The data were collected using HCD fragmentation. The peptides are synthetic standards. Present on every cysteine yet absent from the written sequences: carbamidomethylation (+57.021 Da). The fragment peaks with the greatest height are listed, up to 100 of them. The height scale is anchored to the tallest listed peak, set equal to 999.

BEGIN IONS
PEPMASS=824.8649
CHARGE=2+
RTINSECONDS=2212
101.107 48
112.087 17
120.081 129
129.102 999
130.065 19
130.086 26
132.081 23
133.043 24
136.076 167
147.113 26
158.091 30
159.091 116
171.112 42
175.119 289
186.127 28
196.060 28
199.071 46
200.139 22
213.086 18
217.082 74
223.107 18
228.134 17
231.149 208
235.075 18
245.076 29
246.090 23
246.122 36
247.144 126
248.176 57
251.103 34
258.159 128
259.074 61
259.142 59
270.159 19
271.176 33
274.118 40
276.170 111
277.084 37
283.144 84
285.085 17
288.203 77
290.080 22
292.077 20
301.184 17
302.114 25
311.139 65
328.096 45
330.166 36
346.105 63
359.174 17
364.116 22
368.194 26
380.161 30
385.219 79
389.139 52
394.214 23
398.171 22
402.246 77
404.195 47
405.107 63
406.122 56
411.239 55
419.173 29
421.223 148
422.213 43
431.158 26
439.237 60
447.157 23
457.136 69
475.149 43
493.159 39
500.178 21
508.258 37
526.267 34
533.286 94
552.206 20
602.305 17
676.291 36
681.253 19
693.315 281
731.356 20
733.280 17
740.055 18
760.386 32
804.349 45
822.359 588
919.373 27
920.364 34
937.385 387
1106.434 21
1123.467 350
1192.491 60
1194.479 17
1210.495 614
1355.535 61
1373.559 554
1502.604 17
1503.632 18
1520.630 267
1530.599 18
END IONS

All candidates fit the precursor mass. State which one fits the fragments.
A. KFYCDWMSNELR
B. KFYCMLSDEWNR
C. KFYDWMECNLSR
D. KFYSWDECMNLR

D (KFYSWDECMNLR). Number of matched b and y ions: 7 for A, 6 for B, 6 for C and 14 for D.

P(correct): 99%
Fragment ions: a1 at 101.107, imm R-NH3 at 112.087, imm F at 120.081, imm C(cam) at 133.043, imm Y at 136.076, y1-NH3 at 158.091, imm W at 159.091, y1 at 175.119, internal-NL-CO at 200.139, internal-DE-CO at 217.082, internal-YS-CO at 223.107, internal-NL at 228.134, internal-DE at 245.076, internal-MN at 246.090, internal-SW-CO at 246.122, a2 at 248.176, internal-YS at 251.103, b2-H2O at 258.159, b2-NH3 at 259.142, y2-NH3 at 271.176, internal-SW at 274.118, b2 at 276.170, internal-FY-CO at 283.144, y2 at 288.203, internal-EC at 290.080, internal-CM at 292.077, internal-WD at 302.114, internal-FY at 311.139, internal-MNL at 359.174, internal-FYS-H2O at 380.161, y3-NH3 at 385.219, internal-FYS at 398.171, y3 at 402.246, internal-DEC at 405.107, internal-CMN at 406.122, a3 at 411.239, b3-H2O at 421.223, internal-WDE at 431.158, b3 at 439.237, b4-H2O at 508.258, b4 at 526.267, y4 at 533.286, internal-YSWD at 552.206, y5-NH3 at 676.291, y5 at 693.315, y6-H2O at 804.349, y6 at 822.359, y7-H2O at 919.373, y7-NH3 at 920.364, y7 at 937.385, y8-NH3 at 1106.434, y8 at 1123.467, y9-H2O at 1192.491, y9 at 1210.495, y10 at 1373.559, y11-H2O at 1502.604, y11 at 1520.630